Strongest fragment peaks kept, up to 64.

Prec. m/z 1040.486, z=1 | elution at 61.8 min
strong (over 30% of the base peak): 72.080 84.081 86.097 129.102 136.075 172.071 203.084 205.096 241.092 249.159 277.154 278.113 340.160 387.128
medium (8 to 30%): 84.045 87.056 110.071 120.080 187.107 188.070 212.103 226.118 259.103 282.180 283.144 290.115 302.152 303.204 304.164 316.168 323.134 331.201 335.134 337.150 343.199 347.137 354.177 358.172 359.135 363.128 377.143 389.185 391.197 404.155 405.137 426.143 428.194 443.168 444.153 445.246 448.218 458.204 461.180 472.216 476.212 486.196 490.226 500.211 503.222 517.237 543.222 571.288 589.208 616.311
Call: LYNGSVCVW [0.99]
Modifications: none
Calculated monoisotopic mass: 1039.4797 Da
Matched intensity: 46%
Bond coverage: 5 of 8
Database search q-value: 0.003
Taxon: Homo sapiens
Neutral mass: 1039.479 Da
Peak identities:
* 72.080 = V immonium
* 86.097 = L/I immonium
* 87.056 = N immonium
* 136.075 = Y immonium
* 205.096 = y1
* 241.092 = internal NGS-H2O
* 249.159 = a2
* 259.103 = internal NGS
* 277.154 = b2
* 290.115 = internal SVC
* 302.152 = internal VCV
* 304.164 = y2
* 335.134 = internal YNG
* 347.137 = internal GSVC
* 358.172 = internal NGSV
* 389.185 = internal SVCV
* 391.197 = b3
* 448.218 = b4
* 517.237 = b5-H2O
* 616.311 = b6-H2O

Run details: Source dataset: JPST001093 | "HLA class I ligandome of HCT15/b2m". Sample: Homo sapiens. Immunopeptidomics study profiling the HLA class I ligandome (peptides presented by HLA class I) of the colorectal cancer cell line HCT15 carrying beta-2-microglobulin (HCT15/b2m). HLA class I complexes were immunoprecipitated with the W6/32 antibody and the eluted peptides analysed by LC-MS/MS; a single run is deposited. Enzyme field: none; sample not digested. Source instrument: Q Exactive.